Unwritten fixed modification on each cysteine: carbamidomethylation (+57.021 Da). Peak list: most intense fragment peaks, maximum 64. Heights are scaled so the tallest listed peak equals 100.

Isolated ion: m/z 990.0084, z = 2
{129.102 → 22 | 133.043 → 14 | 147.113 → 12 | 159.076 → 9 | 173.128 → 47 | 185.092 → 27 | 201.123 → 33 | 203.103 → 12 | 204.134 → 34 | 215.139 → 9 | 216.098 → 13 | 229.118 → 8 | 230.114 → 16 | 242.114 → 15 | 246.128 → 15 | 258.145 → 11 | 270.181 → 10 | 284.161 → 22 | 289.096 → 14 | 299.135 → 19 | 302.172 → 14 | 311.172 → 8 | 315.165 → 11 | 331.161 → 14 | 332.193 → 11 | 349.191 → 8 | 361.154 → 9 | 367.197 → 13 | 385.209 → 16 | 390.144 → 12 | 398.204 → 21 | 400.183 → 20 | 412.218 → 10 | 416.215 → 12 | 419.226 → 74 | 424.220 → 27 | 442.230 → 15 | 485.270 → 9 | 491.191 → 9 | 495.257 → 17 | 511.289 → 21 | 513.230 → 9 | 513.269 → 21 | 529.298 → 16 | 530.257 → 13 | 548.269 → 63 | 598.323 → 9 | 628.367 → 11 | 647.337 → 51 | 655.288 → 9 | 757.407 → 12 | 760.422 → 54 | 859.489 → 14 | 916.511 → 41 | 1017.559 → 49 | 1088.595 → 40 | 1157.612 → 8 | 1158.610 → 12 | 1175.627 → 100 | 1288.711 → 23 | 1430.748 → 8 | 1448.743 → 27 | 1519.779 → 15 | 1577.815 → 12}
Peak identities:
147.113 → y1 +K
204.134 → y2 +G
332.193 → y3 +Q
419.226 → y4 +S
548.269 → y5 +E
647.337 → y6 +V
760.422 → y7 +L
859.489 → y8 +V
916.511 → y9 +G
1017.559 → y10 +T
1088.595 → y11 +A
1175.627 → y12 +S
1288.711 → y13 +I
1448.743 → y14 +C
1519.779 → y15 +A
201.123 → b2 +SI
302.172 → b3 +T
129.102 → y1-H2O
315.165 → y3-NH3
530.257 → y5-H2O
1157.612 → y12-H2O
1158.610 → y12-NH3
284.161 → b3-H2O
385.209 → b4-H2O
442.230 → b5-H2O
513.269 → b6-H2O
173.128 → a2
159.076 → internal TG
185.092 → internal TT-H2O
203.103 → internal TT
215.139 → internal IT
216.098 → internal SQ
229.118 → internal VE
230.114 → internal TGA
258.145 → internal TGV
270.181 → internal GVL
289.096 → internal GAC
331.161 → internal TTGA
361.154 → internal CIS
390.144 → internal TGAC
133.043 → imm(C(cam))
Proposed peptide: SITTGACISATGVLVESQGK (confidence 0.99)
Mods: only the fixed ones | Elemental formula: C82H143N23O31S | Calculated mass: 1978.0041 Da | Error: -0.9 ppm | Intensity explained: 77% | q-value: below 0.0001 | Protein: Asparagine--tRNA ligase (asnS, A0A0S3UIV4) | Position in protein: 77-96 | Neutral mass: 1978.002 Da | Order taken from the database: S1-I2, T4-G5

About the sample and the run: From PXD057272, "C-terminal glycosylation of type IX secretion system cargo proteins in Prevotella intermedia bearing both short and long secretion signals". Organism of origin: Prevotella intermedia ATCC 25611 = DSM 20706. Proteins were cut into peptides with trypsin. These spectra were measured on Orbitrap Fusion Lumos.